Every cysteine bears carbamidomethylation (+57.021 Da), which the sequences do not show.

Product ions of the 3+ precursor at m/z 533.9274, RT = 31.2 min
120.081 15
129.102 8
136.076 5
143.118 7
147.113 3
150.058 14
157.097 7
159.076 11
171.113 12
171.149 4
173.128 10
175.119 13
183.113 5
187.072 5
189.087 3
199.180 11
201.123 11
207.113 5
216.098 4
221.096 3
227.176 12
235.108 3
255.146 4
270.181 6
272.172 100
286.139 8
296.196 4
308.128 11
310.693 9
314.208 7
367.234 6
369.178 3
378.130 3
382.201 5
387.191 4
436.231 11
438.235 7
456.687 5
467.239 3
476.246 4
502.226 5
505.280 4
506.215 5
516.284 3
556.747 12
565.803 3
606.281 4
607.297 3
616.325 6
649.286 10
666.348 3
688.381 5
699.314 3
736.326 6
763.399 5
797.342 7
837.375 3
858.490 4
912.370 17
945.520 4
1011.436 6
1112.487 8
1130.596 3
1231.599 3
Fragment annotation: F immonium 120.081; y1+ 175.119; y2-NH3+ 255.146; y2+ 272.172; internal-FDD 378.130; b7++ 382.201; b4+ 438.235; b9-H2O++ 467.239; b9++ 476.246; y4+ 502.226; internal-PKDPLD 666.348; y6+ 736.326; b7+ 763.399; y7+ 837.375
ID: PPKDPLDTSFDDPR (99%)
PTMs: none
Elemental formula: C70H106N18O25
Calculated monoisotopic mass: 1598.7577 Da
Mass error: +1.7 ppm
Matched intensity: 35%
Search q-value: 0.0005
Protein match: Proline dehydrogenase (PSYICH_LOCUS14308, A0A9P0D8L2)
Species: Psylliodes chrysocephalus
Precursor neutral mass: 1598.760 Da
Order taken from the database: P1-D4, P5-D7

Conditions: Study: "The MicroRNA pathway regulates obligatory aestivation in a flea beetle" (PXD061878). Source organism: Psylliodes chrysocephalus. Sample conditions: material: whole body, adult females (pool of 4). The digesting enzyme was trypsin. Fragmentation: HCD; instrument: Q Exactive.